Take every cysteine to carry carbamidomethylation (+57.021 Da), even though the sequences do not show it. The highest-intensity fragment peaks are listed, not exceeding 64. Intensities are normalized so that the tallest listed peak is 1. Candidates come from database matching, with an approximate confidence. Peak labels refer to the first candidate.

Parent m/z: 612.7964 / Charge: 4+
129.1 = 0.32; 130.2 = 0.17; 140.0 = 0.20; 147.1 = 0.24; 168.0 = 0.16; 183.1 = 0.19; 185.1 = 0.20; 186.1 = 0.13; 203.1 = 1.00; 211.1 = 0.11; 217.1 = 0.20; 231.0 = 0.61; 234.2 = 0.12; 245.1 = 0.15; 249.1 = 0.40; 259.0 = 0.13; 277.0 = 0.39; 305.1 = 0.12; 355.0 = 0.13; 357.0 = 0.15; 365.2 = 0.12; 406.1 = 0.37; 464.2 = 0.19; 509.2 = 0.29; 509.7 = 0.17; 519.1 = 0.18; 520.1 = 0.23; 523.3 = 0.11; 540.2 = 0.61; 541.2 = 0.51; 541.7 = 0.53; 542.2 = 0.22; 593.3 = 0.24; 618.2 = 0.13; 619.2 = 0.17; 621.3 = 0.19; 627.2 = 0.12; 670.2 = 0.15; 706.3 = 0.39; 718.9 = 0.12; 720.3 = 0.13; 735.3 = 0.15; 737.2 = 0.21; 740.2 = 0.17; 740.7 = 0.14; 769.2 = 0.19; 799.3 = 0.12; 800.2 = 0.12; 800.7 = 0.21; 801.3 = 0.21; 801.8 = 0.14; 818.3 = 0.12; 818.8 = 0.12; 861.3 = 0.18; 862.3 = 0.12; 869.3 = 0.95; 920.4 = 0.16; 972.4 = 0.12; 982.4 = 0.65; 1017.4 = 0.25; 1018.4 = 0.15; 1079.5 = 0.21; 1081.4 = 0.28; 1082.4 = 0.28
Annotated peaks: y1 +K 147.1 | y3 +SA 305.1 | y5 +AF 523.3 | y6 +M[Oxidation] 670.2 | y7 +E 799.3 | y8(2+) +K 464.2 | y10 +PG 1081.4 | y10(2+) 541.7 | y13(2+) +DFE 737.2 | y14(2+) +K 801.3 | y19(3+) 740.2 | b2 +TE 231.0 | y1-H2O 129.1 | b5-H2O 618.2 | a2 203.1
Proposed sequence: TEFEELVKDFEPGKEM[Oxidation]AFSAK
Confidence: 99%
Modified residues: oxidation on M16
Theoretical neutral mass: 2447.1566 Da
Precursor mass error: -0.1 ppm
Explained intensity: 28%
Protein's organism: Trichodesmium erythraeum
Measured neutral mass: 2447.156 Da

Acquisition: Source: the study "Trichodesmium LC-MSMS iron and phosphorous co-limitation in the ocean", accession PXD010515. Source species: Trichodesmium erythraeum IMS101. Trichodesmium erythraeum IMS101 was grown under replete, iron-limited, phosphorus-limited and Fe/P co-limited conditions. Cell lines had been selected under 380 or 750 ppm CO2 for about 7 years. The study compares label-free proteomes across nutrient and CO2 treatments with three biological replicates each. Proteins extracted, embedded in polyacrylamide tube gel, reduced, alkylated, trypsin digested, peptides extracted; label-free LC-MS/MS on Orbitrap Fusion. Experimental condition: strain: IMS101. Proteins were digested with trypsin. Analysis was carried out on Orbitrap Fusion. Fragment masses are of low resolution, good to about 0.5 m/z.